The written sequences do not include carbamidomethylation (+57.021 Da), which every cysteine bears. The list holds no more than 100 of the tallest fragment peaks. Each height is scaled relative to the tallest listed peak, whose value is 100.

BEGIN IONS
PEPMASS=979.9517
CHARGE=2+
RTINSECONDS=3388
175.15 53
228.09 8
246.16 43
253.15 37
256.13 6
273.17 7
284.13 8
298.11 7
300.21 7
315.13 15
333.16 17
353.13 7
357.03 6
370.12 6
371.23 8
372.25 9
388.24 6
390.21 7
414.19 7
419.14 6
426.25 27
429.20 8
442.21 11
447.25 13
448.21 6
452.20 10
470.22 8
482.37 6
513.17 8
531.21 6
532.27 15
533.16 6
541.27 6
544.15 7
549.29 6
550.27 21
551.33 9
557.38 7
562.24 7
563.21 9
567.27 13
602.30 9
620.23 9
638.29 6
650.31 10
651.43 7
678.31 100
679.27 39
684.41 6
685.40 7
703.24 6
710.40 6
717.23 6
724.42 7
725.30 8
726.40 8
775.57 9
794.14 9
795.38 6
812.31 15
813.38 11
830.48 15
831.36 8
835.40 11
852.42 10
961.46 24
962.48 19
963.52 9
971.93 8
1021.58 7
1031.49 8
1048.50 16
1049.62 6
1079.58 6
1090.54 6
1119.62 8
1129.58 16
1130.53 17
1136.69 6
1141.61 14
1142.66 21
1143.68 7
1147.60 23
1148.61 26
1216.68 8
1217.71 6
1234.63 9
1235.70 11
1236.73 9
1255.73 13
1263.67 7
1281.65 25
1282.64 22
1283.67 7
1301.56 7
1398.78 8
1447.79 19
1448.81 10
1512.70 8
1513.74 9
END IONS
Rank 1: no confident match

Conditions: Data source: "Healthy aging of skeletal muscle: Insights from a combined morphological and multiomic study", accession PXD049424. Species of origin: Homo sapiens. The sample: material: skeletal muscle biopsy; clinical group: healthy (no neuromuscular disorder); extract: whole tissue protein lysate, tryptic digest. The protease used was trypsin. Fragmentation was carried out by HCD, with Orbitrap Fusion Lumos as the instrument. Fragment tolerance: 0.5 m/z.